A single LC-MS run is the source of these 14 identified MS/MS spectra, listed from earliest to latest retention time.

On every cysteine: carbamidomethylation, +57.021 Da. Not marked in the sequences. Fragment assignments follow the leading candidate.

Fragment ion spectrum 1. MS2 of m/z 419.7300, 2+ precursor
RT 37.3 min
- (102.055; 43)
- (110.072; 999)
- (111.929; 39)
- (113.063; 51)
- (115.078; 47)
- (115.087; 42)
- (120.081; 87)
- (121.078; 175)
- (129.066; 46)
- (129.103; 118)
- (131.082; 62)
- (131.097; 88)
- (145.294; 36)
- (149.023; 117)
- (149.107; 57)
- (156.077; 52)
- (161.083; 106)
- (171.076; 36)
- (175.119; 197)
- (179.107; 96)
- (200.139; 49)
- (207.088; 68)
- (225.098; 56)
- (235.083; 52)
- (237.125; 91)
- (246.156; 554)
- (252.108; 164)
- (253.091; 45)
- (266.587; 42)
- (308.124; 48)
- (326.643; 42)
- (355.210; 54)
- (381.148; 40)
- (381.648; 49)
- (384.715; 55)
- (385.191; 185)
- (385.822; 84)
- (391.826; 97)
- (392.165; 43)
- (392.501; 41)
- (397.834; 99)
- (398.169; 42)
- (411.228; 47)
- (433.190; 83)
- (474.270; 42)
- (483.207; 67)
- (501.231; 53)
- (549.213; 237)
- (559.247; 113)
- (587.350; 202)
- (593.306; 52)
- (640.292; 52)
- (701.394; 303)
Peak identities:
| m/z | ion |
|---|---|
| 175.119 | y1 +R |
| 246.156 | y2 +A |
| 474.270 | y4 +ID |
| 587.350 | y5 +I |
| 701.394 | y6 +N |
| 252.108 | b2 +HN |
| 593.306 | b5 +IID |
| 235.083 | b2-17 |
| 110.072 | imm. H |
Proposed peptide: HNIIDAR, secure
Share of listed intensity explained: 45%; Protein: Prostaglandin E synthase 2 (LOC112274648, A0A2K1INH1); Residues: 261-267; Taxon: Physcomitrium patens; Neutral mass: 837.445 Da

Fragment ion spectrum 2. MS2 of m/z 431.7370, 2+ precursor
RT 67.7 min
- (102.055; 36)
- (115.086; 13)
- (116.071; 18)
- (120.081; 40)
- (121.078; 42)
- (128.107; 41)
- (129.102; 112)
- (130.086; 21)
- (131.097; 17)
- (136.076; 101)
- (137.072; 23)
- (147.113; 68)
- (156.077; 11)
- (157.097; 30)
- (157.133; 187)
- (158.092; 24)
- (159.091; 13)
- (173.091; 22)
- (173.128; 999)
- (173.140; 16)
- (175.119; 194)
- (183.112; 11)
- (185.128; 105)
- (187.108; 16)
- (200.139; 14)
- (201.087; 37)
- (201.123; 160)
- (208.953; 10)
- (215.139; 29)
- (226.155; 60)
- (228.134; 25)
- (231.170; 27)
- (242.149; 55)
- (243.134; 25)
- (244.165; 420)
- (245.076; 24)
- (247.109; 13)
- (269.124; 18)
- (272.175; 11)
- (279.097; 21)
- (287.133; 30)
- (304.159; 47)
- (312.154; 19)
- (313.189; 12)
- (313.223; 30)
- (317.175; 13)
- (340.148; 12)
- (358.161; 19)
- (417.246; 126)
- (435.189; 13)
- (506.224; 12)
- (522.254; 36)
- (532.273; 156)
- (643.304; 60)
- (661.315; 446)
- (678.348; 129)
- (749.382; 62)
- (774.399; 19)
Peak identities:
| m/z | ion |
|---|---|
| 147.113 | y1 +K |
| 244.165 | y2 +P |
| 522.254 | y4 +YD |
| 678.348 | y6 +GV |
| 749.382 | y7 +A |
| 185.128 | b2 +LA |
| 242.149 | b3 +G |
| 129.102 | y1-18 |
| 130.086 | y1-17 |
| 226.155 | y2-18 |
| 661.315 | y6-17 |
| 157.133 | a2 |
| 228.134 | internal-AGV |
| 435.189 | internal-GVYD |
| 136.076 | imm. Y |
Proposed peptide: LAGVYDPK, secure
Share of listed intensity explained: 42%; Protein: Malate dehydrogenase (LOC112283037, A9RZZ9); Residues: 176-183; Taxon: Physcomitrium patens; Neutral mass: 861.459 Da

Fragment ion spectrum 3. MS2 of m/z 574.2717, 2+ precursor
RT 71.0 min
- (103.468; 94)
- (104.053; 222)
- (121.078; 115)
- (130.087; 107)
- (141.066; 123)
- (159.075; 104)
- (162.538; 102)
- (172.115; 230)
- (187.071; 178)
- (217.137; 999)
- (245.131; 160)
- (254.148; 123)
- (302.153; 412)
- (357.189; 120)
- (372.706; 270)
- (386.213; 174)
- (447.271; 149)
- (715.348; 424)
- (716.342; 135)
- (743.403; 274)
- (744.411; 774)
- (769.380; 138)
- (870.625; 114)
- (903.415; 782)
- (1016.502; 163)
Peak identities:
| m/z | ion |
|---|---|
| 386.213 | y3 +PNR |
| 715.348 | y7 |
| 903.415 | y9 +GM |
| 1016.502 | y10 +L |
| 245.131 | b2 +ML |
| 302.153 | b3 +G |
| 217.137 | a2 |
| 104.053 | imm. M |
Proposed peptide: MLGMGSGQPNR, secure
Share of listed intensity explained: 51%; Neutral mass: 1146.529 Da

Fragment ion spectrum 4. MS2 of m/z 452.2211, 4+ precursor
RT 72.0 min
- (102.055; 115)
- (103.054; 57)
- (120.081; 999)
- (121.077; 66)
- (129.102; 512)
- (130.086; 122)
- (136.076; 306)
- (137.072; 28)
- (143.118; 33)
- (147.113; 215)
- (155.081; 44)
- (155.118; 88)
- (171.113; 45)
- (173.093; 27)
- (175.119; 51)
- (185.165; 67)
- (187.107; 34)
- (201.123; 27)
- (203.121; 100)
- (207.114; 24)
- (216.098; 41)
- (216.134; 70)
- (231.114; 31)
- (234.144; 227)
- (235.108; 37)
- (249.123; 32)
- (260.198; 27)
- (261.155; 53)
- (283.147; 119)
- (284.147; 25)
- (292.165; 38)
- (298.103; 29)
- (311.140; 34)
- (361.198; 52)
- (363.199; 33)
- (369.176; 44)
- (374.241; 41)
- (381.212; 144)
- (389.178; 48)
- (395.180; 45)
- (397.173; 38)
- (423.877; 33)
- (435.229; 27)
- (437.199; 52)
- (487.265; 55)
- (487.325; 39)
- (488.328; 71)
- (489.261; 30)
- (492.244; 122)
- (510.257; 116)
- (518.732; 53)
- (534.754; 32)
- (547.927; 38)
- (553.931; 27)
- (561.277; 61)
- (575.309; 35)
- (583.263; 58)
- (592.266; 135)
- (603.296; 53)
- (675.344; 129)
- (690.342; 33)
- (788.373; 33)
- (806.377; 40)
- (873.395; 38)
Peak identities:
| m/z | ion |
|---|---|
| 147.113 | y1 +K |
| 234.144 | y2 +S |
| 381.212 | y3 +F |
| 510.257 | y4 +E |
| 311.140 | b2 +FY |
| 534.754 | b8(2+) |
| 592.266 | b9(2+) +D |
| 395.180 | b9(3+) |
| 553.931 | b13(3+) |
| 129.102 | y1-18 |
| 130.086 | y1-17 |
| 216.134 | y2-18 |
| 363.199 | y3-18 |
| 492.244 | y4-18 |
| 583.263 | b9-18(2+) |
| 283.147 | a2 |
| 207.114 | internal-FS-28 |
| 235.108 | internal-FS |
| 292.165 | internal-YK |
| 102.055 | imm. E |
| 120.081 | imm. F |
| 136.076 | imm. Y |
Proposed peptide: FYKEEEKNDIEFSK, secure
Share of listed intensity explained: 64%; Neutral mass: 1804.855 Da

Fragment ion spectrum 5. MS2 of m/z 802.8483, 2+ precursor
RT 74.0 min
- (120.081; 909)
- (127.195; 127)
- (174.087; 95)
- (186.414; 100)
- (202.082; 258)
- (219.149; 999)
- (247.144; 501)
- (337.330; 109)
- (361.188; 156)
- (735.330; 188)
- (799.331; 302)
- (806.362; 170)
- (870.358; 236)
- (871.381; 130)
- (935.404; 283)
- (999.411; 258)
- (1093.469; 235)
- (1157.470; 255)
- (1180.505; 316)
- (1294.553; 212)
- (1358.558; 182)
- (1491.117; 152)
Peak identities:
| m/z | ion |
|---|---|
| 799.331 | y6 |
| 870.358 | y7 +A |
| 999.411 | y8 +E |
| 1157.470 | y10 +GT |
| 1358.558 | y12 +NS |
| 247.144 | b2 +FV |
| 361.188 | b3 +N |
| 735.330 | b7 |
| 806.362 | b8 +A |
| 935.404 | y8-64 |
| 1093.469 | y10-64 |
| 1180.505 | y11-64 |
| 1294.553 | y12-64 |
| 219.149 | a2 |
| 174.087 | internal-NS-28 |
| 202.082 | internal-NS |
| 120.081 | imm. F |
Proposed peptide: FVNSGTEACM[Oxidation]GM[Oxidation]LR, probable
Share of listed intensity explained: 90%; Neutral mass: 1603.682 Da

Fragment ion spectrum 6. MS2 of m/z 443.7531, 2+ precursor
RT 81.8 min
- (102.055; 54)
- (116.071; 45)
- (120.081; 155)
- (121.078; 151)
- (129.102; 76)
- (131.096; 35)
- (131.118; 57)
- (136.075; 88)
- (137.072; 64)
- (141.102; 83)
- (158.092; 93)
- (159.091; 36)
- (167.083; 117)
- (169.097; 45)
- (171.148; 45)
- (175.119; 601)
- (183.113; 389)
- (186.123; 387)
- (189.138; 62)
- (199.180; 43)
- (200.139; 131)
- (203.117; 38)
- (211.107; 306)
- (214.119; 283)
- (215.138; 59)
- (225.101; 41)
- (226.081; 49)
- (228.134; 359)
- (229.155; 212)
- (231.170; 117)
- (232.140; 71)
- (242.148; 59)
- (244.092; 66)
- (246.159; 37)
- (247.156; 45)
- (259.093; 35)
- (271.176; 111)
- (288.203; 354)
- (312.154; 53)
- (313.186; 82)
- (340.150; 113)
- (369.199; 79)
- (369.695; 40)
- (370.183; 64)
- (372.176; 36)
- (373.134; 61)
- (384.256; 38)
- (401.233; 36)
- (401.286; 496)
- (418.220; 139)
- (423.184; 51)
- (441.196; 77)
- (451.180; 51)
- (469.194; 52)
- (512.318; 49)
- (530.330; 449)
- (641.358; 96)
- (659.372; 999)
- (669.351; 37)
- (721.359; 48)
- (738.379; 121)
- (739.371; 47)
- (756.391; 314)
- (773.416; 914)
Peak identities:
| m/z | ion |
|---|---|
| 175.119 | y1 +R |
| 288.203 | y2 +L |
| 401.286 | y3 +I |
| 530.330 | y4 +E |
| 659.372 | y5 +E |
| 773.416 | y6 +N |
| 228.134 | b2 +LN |
| 158.092 | y1-17 |
| 271.176 | y2-17 |
| 384.256 | y3-17 |
| 512.318 | y4-18 |
| 641.358 | y5-18 |
| 756.391 | y6-17 |
| 211.107 | b2-17 |
| 340.150 | b3-17 |
| 469.194 | b4-17 |
| 200.139 | a2 |
| 226.081 | internal-NE-18 |
| 244.092 | internal-NE |
| 259.093 | internal-EE |
| 372.176 | internal-EEI |
| 373.134 | internal-NEE |
| 102.055 | imm. E |
Proposed peptide: LNEEILR, secure
Share of listed intensity explained: 61%; Protein: Glucose-6-phosphate 1-dehydrogenase (LOC112275726, A9TFZ3); Residues: 138-144; Taxon: Physcomitrium patens; Neutral mass: 885.492 Da

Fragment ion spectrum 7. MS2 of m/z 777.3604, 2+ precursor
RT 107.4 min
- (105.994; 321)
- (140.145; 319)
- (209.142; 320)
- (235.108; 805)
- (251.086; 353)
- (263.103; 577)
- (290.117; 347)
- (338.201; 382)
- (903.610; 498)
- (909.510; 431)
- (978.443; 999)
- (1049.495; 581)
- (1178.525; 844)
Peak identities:
| m/z | ion |
|---|---|
| 978.443 | y10 |
| 1049.495 | y11 +A |
| 1178.525 | y12 +E |
| 263.103 | b2 +DF |
| 235.108 | a2 |
Proposed peptide: DFIEAGSEEGSGVTR, probable
Share of listed intensity explained: 56%; Protein: Predicted protein (LOC112280123, A9U5D1); Residues: 318-332; Taxon: Physcomitrium patens; Neutral mass: 1552.706 Da

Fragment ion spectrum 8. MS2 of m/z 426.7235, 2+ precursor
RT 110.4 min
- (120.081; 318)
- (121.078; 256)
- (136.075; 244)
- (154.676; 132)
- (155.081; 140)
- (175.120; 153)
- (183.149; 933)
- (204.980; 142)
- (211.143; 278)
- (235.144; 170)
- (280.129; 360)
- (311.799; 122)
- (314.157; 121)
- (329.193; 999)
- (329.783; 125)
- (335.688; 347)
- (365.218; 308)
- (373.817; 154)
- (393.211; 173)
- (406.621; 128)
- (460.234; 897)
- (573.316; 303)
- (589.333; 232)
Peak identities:
| m/z | ion |
|---|---|
| 175.120 | y1 +R |
| 329.193 | y3 +GP |
| 460.234 | y4 +M |
| 573.316 | y5 +I |
| 335.688 | y6(2+) +P |
| 280.129 | b3 +[Gln->pyro-Glu]-QAP |
| 393.211 | b4 +I |
| 155.081 | a2 |
| 365.218 | a4 |
| 183.149 | internal-PI-28 |
| 211.143 | internal-PI |
Proposed peptide: [Gln->pyro-Glu]-QAPIMGPR, secure
Share of listed intensity explained: 70%; Neutral mass: 851.432 Da

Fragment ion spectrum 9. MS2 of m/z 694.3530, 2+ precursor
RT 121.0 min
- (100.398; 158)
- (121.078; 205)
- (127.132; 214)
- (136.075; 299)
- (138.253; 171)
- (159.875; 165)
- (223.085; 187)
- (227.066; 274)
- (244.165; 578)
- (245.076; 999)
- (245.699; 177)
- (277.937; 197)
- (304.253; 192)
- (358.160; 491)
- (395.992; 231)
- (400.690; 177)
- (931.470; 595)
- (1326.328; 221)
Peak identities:
| m/z | ion |
|---|---|
| 244.165 | y2 +PK |
| 931.470 | y9 |
| 245.076 | b2 +ED |
| 358.160 | b3 +L |
| 227.066 | b2-18 |
Proposed peptide: EDLVTADDVSVPK, probable
Share of listed intensity explained: 53%; Protein: Calnexin (LOC112290630, A0A2K1JLV1); Residues: 506-518; Taxon: Physcomitrium patens; Neutral mass: 1386.691 Da

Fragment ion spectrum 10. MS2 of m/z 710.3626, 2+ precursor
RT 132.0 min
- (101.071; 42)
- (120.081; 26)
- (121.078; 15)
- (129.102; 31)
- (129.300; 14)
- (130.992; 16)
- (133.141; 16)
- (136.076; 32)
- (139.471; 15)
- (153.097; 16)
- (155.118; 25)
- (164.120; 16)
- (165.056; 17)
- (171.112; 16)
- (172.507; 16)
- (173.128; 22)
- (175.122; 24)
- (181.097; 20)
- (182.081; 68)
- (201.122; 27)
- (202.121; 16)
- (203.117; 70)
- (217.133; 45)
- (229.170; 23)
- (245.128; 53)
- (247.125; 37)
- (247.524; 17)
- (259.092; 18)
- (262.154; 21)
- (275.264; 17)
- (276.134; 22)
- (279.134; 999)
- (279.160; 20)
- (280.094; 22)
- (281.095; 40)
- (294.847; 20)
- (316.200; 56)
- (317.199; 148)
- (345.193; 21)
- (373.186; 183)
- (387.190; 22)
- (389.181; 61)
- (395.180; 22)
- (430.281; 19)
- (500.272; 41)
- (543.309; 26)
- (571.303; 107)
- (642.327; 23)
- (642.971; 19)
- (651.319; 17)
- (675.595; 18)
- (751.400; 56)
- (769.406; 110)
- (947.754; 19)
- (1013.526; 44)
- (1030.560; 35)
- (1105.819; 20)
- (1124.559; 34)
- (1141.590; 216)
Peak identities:
| m/z | ion |
|---|---|
| 175.122 | y1 +R |
| 262.154 | y2 +S |
| 651.319 | y5 +M[Oxidation]LE |
| 543.309 | b5 |
| 769.406 | b7 +EP |
| 245.128 | y2-17 |
| 373.186 | y3-18 |
| 751.400 | b7-18 |
Proposed peptide: KVDISEPM[Oxidation]LESR, probable
Share of listed intensity explained: 15%; Protein: NPH3 domain-containing protein (LOC112290235, A0A7I4AHF1); Residues: 36-47; Taxon: Physcomitrium patens; Neutral mass: 1418.711 Da

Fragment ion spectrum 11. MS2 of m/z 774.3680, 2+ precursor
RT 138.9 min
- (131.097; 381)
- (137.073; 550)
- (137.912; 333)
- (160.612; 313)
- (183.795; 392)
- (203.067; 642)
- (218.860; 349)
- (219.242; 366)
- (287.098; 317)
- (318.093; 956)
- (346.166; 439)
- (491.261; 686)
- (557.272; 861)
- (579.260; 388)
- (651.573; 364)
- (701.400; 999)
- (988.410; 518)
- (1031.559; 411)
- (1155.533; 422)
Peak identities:
| m/z | ion |
|---|---|
| 491.261 | y4 |
| 701.400 | y6 +PI |
| 203.067 | b2 +SD |
| 318.093 | b3 +D |
Proposed peptide: SDDAETDLPIACLK, probable
Share of listed intensity explained: 34%; Protein: Vacuolar protein sorting-associated protein 62 (LOC112292379, A0A2K1JCH7); Residues: 318-331; Taxon: Physcomitrium patens; Neutral mass: 1546.721 Da

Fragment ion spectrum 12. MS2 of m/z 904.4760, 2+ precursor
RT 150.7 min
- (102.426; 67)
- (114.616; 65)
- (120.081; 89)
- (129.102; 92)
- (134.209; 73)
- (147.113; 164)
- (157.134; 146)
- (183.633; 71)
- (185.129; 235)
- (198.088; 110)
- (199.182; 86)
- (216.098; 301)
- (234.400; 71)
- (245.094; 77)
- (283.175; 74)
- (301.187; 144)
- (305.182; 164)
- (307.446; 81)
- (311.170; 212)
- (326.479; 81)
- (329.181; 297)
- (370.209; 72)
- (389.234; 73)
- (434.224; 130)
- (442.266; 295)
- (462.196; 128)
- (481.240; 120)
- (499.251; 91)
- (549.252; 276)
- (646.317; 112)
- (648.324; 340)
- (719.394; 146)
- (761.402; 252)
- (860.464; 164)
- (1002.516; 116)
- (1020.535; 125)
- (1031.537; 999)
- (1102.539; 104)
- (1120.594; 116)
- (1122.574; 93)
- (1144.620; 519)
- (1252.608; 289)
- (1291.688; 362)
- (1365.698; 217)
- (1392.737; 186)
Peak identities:
| m/z | ion |
|---|---|
| 147.113 | y1 +K |
| 305.182 | y3 +SA |
| 434.224 | y4 +E |
| 549.252 | y5 +D |
| 648.324 | y6 +V |
| 761.402 | y7 +I |
| 860.464 | y8 +V |
| 1031.537 | y10 +GN |
| 1144.620 | y11 +L |
| 1291.688 | y12 +F |
| 1392.737 | y13 +T |
| 185.129 | b2 +LA |
| 329.181 | b4 +SG |
| 129.102 | y1-18 |
| 311.170 | b4-18 |
| 499.251 | b6-18 |
| 646.317 | b7-18 |
| 157.134 | a2 |
| 301.187 | a4 |
| 198.088 | internal-ASG-18 |
| 216.098 | internal-ASG |
| 120.081 | imm. F |
Proposed peptide: LASGSTFLGNVIVDESAK, secure
Share of listed intensity explained: 67%; Neutral mass: 1806.937 Da

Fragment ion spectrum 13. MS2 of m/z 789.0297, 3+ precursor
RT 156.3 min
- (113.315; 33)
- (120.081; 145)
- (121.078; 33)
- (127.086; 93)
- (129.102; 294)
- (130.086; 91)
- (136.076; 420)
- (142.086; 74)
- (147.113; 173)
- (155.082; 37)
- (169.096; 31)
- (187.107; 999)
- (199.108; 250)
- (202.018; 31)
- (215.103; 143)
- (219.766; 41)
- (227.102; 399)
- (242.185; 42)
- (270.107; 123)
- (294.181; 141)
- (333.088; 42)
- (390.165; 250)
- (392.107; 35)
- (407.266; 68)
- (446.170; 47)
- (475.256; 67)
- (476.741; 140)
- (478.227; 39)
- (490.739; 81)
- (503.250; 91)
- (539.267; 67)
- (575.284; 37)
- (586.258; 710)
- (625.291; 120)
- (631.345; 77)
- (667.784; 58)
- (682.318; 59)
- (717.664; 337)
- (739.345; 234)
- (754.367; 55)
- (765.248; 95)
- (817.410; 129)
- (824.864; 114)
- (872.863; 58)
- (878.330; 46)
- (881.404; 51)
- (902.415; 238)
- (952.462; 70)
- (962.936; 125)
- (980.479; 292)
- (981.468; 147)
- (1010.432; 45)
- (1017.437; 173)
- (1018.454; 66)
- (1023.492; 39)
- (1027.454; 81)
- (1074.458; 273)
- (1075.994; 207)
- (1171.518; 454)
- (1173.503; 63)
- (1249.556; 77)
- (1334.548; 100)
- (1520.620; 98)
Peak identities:
| m/z | ion |
|---|---|
| 147.113 | y1 +K |
| 294.181 | y2 +F |
| 407.266 | y3 +I |
| 682.318 | y5 +CD |
| 739.345 | y6 +G |
| 902.415 | y7 +Y |
| 1017.437 | y8 +D |
| 1074.458 | y9 +G |
| 1171.518 | y10 +P |
| 586.258 | y10(2+) |
| 1334.548 | y11 +Y |
| 667.784 | y11(2+) |
| 1520.620 | y13 +GE |
| 824.864 | y14(2+) +K |
| 881.404 | y15(2+) +L |
| 962.936 | y16(2+) +Y |
| 1027.454 | y17(2+) +E |
| 1075.994 | y18(2+) +P |
| 717.664 | y18(3+) |
| 215.103 | b2 +DV |
| 129.102 | y1-18 |
| 130.086 | y1-17 |
| 1018.454 | y17-18(2+) |
| 187.107 | a2 |
| 127.086 | internal-PG-28 |
| 155.082 | internal-PG |
| 199.108 | internal-PE-28 |
| 227.102 | internal-PE |
| 242.185 | internal-LK |
| 270.107 | internal-PGD |
| 333.088 | internal-GCD |
| 390.165 | internal-PEY |
| 446.170 | internal-GCDI |
| 478.227 | internal-KGEY |
| 503.250 | internal-PEYL |
| 631.345 | internal-PEYLK |
| 120.081 | imm. F |
| 136.076 | imm. Y |
Proposed peptide: DVPEYLKGEYPGDYGCDIFK, secure
Share of listed intensity explained: 79%; Neutral mass: 2364.067 Da

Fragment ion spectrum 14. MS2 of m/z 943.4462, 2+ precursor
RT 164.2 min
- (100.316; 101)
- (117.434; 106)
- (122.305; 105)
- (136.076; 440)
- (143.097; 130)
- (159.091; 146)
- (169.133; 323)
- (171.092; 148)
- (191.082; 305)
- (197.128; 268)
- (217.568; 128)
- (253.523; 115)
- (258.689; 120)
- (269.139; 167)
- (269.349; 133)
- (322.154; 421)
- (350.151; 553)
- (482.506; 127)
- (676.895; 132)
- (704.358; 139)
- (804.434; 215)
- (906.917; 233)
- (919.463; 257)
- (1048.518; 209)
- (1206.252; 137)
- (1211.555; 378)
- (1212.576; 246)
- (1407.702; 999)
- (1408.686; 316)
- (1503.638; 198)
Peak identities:
| m/z | ion |
|---|---|
| 804.434 | y7 |
| 919.463 | y8 +D |
| 1048.518 | y9 +E |
| 1211.555 | y10 +Y |
| 1407.702 | y12 +PV |
| 704.358 | y12(2+) |
| 350.151 | b2 +YW |
| 322.154 | a2 |
| 169.133 | internal-PV-28 |
| 197.128 | internal-PV |
| 136.076 | imm. Y |
| 159.091 | imm. W |
Proposed peptide: YWEPVYEDSMNLIAR, probable
Share of listed intensity explained: 60%; Protein: Citrate synthase (LOC112290662, A9RZ27); Residues: 196-210; Taxon: Physcomitrium patens; Neutral mass: 1884.878 Da

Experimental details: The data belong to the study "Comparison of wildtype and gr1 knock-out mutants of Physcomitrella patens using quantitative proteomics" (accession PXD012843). Species: Physcomitrium patens. The study asks how loss of the plastid/mitochondrial glutathione reductase GR1 affects the moss proteome and redox balance. Wild-type background (redox sensor line) and gr1 knockout protonema were metabolically labelled with 15N and mixed, under low light or after 1 h of high light, with one label swap per light condition. Conditions of this sample: material: protonema; treatment: high light; time: 1 h; mixed genotypes: wild type background (plastid roGFP2 sensor line) and gr1 knockout. Digested with trypsin. These are HCD spectra acquired on Q Exactive.